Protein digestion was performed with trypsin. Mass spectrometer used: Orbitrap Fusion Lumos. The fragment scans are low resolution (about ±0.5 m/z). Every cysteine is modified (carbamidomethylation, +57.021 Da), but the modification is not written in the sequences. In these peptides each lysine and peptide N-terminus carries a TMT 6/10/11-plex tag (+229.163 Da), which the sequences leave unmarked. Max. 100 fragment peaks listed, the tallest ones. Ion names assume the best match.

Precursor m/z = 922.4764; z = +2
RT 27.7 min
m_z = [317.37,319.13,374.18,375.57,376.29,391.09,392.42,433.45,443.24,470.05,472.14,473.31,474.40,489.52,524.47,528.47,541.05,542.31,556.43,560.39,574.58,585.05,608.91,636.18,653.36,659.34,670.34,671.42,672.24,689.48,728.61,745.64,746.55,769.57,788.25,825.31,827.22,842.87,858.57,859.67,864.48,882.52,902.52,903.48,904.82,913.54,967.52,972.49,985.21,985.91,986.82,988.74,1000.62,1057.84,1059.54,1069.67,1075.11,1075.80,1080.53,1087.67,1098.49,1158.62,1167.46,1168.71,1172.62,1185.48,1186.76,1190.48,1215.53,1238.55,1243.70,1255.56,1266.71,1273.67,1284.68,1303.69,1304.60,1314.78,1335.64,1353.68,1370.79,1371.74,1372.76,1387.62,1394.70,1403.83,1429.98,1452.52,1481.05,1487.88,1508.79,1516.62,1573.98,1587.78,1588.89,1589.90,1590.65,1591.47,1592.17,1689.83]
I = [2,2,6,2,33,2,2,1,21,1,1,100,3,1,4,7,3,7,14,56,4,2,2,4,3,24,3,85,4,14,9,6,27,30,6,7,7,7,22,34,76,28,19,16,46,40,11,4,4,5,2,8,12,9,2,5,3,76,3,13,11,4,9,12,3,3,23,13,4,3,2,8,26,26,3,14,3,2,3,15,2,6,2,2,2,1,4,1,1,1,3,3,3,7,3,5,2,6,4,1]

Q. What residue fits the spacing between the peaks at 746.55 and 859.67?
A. The residue matching the gap of 113.12 is leucine or isoleucine (L/I), residue mass 113.08.

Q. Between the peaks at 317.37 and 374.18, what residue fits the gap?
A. Observed difference: 56.81. Matching residue: glycine (G). Residue mass: 57.02.

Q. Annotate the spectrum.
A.
y1 +K 376.29
y2 +P 473.31
y3 +S 560.39
y4 +V 659.34
y5 +S 746.55
y6 +L 859.67
y7 +E 988.74
y8 +S 1075.80
y9 +D 1190.48
y10 +L 1303.69
b1 +S 317.37
b2 +G 374.18
b3 +S[+79.9663] 541.05
b5 +LD 769.57
b8 +SEL 1098.49
b9 +S 1185.48
b10 +V 1284.68
b11 +S 1371.74
y3-18 542.31
y5-18 728.61
y9-18 1172.62
y11-98 1372.76
y12-98 1429.98
b3-98 443.24
b4-98 556.43
b4-18 636.18
b5-98 671.42
b7-18 967.52
b8-98 1000.62
b8-18 1080.53
b9-98 1087.67
b9-18 1167.46
b10-98 1186.76
b10-18 1266.71
b11-98 1273.67
b11-18 1353.68
b12-98 1370.79
precursor-18^2 913.54
y2 M+1 474.40
b5-98 M+1 672.24
y10 M+1 1304.60

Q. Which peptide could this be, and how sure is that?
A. {"SGS[+79.9663]LDSELSVSPK": "95%", "S[+79.9663]GSLDSELSVSPK": "5%"}
The peaks do not settle the modification site.

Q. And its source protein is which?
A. A-kinase anchor protein 13 (AKAP13, Q12802), residues 2718 to 2730.

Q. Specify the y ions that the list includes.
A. y1, y2, y3, y4, y5, y6, y7, y8, y9 and y10.

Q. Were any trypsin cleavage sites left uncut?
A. No.